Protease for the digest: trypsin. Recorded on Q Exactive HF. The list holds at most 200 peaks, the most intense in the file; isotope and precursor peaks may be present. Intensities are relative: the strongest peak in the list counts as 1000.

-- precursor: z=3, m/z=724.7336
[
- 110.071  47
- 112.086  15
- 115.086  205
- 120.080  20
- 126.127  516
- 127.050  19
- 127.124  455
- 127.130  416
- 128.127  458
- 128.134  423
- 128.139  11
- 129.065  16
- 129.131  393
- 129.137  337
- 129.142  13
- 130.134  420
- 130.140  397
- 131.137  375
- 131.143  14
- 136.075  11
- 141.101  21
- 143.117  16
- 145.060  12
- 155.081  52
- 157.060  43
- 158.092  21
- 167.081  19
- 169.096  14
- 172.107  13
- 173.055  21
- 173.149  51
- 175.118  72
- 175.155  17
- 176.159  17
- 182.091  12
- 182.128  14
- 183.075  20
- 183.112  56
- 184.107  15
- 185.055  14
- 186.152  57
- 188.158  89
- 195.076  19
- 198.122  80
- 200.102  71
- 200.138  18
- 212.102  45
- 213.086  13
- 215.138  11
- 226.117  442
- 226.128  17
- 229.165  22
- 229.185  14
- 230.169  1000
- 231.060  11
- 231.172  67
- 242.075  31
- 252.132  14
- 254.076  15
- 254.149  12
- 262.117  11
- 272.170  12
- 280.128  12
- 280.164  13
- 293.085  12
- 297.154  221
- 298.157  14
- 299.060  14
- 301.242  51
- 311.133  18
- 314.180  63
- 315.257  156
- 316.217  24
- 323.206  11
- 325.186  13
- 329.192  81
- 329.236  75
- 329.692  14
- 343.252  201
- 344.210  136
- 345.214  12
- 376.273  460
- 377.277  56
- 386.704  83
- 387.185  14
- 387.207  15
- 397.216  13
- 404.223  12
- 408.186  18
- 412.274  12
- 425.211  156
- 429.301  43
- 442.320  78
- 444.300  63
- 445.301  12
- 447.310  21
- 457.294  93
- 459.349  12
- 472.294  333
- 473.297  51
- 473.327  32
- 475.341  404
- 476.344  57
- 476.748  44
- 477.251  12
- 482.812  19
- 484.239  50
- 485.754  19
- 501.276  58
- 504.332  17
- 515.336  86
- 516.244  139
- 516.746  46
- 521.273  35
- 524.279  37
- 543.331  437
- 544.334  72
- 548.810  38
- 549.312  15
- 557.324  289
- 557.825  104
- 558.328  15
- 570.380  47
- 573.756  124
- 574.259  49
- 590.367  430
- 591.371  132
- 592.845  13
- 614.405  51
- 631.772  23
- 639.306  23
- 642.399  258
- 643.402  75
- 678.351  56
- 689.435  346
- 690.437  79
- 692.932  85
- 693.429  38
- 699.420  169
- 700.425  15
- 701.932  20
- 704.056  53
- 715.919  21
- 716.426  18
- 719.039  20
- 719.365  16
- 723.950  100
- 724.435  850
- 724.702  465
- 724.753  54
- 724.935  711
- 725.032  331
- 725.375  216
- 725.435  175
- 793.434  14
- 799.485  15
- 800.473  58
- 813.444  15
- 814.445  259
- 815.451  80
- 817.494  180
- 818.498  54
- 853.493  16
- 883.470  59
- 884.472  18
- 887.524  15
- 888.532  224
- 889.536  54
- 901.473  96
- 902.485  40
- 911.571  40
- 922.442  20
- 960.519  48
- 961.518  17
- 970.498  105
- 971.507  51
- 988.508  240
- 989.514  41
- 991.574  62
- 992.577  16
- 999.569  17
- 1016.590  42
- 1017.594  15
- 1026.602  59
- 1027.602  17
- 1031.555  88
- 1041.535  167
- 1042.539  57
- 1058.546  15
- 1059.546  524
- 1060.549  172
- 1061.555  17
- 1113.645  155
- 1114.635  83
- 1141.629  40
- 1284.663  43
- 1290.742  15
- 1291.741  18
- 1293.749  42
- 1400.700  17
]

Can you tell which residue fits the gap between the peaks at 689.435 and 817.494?
The spacing comes out at 128.059. That corresponds to glutamine (Q), residue mass 128.059.

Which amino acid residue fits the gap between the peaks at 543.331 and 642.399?
They sit 99.068 apart, and that matches valine (V) (residue mass 99.068).

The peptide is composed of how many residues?
A total of 17 residues.

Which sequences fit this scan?
[TMT6plex]-IEAVGDSSAPQAQVDVK[TMT6plex]
Est. probability: 99%

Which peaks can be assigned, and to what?
  126.127 reporter ion
  127.124 reporter ion
  127.130 reporter ion
  128.127 reporter ion
  128.134 reporter ion
  128.139 reporter ion
  129.131 reporter ion
  129.137 reporter ion
  129.142 reporter ion
  130.134 reporter ion
  130.140 reporter ion
  131.137 reporter ion
  131.143 reporter ion
  141.101 int AP-28
  145.060 int GD-28
  169.096 int AP
  172.107 int QA-28
  173.055 int GD
  198.122 int PQ-28
  200.102 int QA
  226.117 int PQ
  230.169 intact tag
  231.172 intact tag M+1
  297.154 int APQ
  298.157 int APQ M+1
  315.257 a_1
  343.252 b_1
  376.273 y_1
  377.277 y_1 M+1
  425.211 int PQAQ
  444.300 a_2
  445.301 a_2 M+1
  472.294 b_2
  473.297 b_2 M+1
  475.341 y_2
  476.344 y_2 M+1
  515.336 a_3
  524.279 int PQAQV
  543.331 b_3
  544.334 b_3 M+1
  548.810 y_8-17^2+
  549.312 y_8-17^2+ M+1
  557.324 y_8^2+
  557.825 y_8^2+ M+1
  558.328 y_8^2+ M+2
  590.367 y_3
  591.371 y_3 M+1
  592.845 y_9^2+
  614.405 a_4
  639.306 int PQAQVD
  642.399 b_4
  643.402 b_4 M+1
  689.435 y_4
  690.437 y_4 M+1
  699.420 b_5
  700.425 b_5 M+1
  799.485 y_5-18
  800.473 y_5-17
  814.445 b_6
  815.451 b_6 M+1
  817.494 y_5
  818.498 y_5 M+1
  883.470 b_7-18
  884.472 b_7-18 M+1
  888.532 y_6
  889.536 y_6 M+1
  901.473 b_7
  960.519 a_8
  961.518 a_8 M+1
  970.498 b_8-18
  971.507 b_8-18 M+1
  988.508 b_8
  989.514 b_8 M+1
  999.569 y_7-17
  1016.590 y_7
  1017.594 y_7 M+1
  1031.555 a_9
  1041.535 b_9-18
  1042.539 b_9-18 M+1
  1059.546 b_9
  1060.549 b_9 M+1
  1061.555 b_9 M+2
  1113.645 y_8
  1284.663 b_11
Probable second peptide in the scan: [TMT6plex]-VLQELVNDGSDDRPAGTR/3 at m/z 724.38, with y_1 175.118, y_4 404.223, b_2 442.320, y_5 501.276, b_3 570.380, b_6 911.571